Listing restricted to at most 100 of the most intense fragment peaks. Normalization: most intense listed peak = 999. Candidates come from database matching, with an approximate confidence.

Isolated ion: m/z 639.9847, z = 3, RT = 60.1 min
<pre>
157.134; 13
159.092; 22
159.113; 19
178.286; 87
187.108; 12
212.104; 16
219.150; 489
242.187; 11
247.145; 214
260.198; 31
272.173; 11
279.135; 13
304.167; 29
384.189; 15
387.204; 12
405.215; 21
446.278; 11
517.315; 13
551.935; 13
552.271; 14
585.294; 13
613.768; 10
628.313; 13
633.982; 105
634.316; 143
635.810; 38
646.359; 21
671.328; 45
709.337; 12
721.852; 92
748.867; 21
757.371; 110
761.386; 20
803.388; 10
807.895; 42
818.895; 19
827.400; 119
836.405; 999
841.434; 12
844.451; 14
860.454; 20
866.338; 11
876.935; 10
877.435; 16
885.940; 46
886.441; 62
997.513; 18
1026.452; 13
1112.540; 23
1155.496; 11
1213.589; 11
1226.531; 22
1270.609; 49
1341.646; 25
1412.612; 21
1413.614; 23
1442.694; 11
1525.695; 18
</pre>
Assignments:
260.198 y2
446.278 y3
517.315 y4
646.359 y5
761.386 y6
860.454 y7
997.513 y8
1112.540 y9
1213.589 y10
1270.609 y11
635.810 y11++
1341.646 y12
671.328 y12++
1442.694 y13
721.852 y13++
757.371 y14++
807.895 y15++
836.405 y16++
885.940 y17++
247.145 b2
304.167 b3
405.215 b4
242.187 y2-H2O
827.400 y16-H2O++
876.935 y17-H2O++
877.435 y17-NH3++
387.204 b4-H2O
219.150 a2
633.982 precursor-H2O+++
159.092 imm(W)
634.316 precursor-H2O+++ M+1
886.441 y17++ M+1
Interpretation: FVGTATAGTDHVDEAWLK (prob. 99%)
Error: +2.8 ppm
Cleavages seen: 16 of 17
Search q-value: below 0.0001
Protein: Erythronate-4-phosphate dehydrogenase (pdxB, Q8XCR0)
Species: Escherichia coli
Neutral mass: 1916.932 Da

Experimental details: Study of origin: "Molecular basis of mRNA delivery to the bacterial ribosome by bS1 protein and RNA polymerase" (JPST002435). The sample was sourced from Escherichia coli. Sample conditions: fraction: peptide SEC fraction 10. Protease used: trypsin. The spectra come from Orbitrap Fusion Lumos, and fragmentation was by HCD.